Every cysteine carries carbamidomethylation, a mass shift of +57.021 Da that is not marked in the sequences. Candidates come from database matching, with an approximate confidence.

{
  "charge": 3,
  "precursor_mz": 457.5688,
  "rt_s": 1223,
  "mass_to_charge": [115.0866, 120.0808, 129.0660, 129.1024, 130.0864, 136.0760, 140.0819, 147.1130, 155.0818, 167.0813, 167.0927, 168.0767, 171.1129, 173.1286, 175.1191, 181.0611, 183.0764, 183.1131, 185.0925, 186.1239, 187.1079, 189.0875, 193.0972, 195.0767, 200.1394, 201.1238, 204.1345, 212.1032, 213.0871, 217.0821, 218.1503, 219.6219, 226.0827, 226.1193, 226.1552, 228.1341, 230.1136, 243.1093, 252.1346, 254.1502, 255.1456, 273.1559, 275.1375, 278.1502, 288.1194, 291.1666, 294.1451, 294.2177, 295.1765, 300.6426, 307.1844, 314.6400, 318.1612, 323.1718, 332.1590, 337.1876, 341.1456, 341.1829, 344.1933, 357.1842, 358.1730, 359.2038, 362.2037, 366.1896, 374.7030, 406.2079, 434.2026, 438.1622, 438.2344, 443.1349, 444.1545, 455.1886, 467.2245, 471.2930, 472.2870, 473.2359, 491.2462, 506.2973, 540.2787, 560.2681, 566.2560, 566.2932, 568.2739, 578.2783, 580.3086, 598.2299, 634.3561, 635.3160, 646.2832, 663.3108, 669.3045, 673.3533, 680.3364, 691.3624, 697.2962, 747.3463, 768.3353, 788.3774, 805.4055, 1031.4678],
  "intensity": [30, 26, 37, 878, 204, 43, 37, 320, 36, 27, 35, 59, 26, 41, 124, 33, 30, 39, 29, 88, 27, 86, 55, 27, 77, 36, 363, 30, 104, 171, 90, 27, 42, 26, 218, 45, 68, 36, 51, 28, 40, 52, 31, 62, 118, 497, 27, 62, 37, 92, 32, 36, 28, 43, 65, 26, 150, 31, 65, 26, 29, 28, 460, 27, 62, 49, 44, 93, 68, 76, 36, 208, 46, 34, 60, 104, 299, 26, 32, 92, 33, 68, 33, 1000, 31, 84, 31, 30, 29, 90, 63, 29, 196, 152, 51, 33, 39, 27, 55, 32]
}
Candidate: PKPN(deam)QNLSEASGK 0.98
Calculated monoisotopic mass: 1369.6838 Da
Mass error: +0.6 ppm
Observed mass: 1369.685 Da
Residues the ladder does not order: P1-K2, P3-N4
What each peak is: 129.1024 = y1-H2O; 130.0864 = y1-NH3; 147.1130 = y1; 173.1286 = internal LS-CO; 183.1131 = internal LS-H2O; 185.0925 = internal PN(deam)-CO; 186.1239 = y2-H2O; 187.1079 = y2-NH3; 189.0875 = internal SE-CO; 200.1394 = internal NL-CO; 201.1238 = internal LS; 204.1345 = y2; 213.0871 = internal PN(deam); 217.0821 = internal SE; 219.6219 = b4^2; 226.1552 = b2; 228.1341 = internal NL; 243.1093 = internal QN; 273.1559 = y3-H2O; 275.1375 = b5-NH3^2; 288.1194 = internal SEA; 291.1666 = y3; 332.1590 = b6-NH3^2; 341.1456 = internal PN(deam)Q; 341.1829 = internal KPN(deam); 344.1933 = y4-H2O; 362.2037 = y4; 438.2344 = b4; 455.1886 = internal PN(deam)QN; 473.2359 = y5-H2O; 491.2462 = y5; 560.2681 = y6-H2O; 566.2932 = b5; 568.2739 = internal PN(deam)QNL; 578.2783 = y6; 663.3108 = b6-NH3; 673.3533 = y7-H2O; 680.3364 = b6; 691.3624 = y7; 788.3774 = y8-NH3; 805.4055 = y8; 1031.4678 = y10-NH3

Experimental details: This sample is of Homo sapiens origin. Sample conditions: clinical group: histologically normal; time: adult; material: frontal cortex; extract: SDS-PAGE gel protein fractionation; method: gel fractionation, LTQ Orbitrap Elite; fraction: 09. Proteins were cut into peptides with trypsin. Tandem mass spectra were obtained by HCD.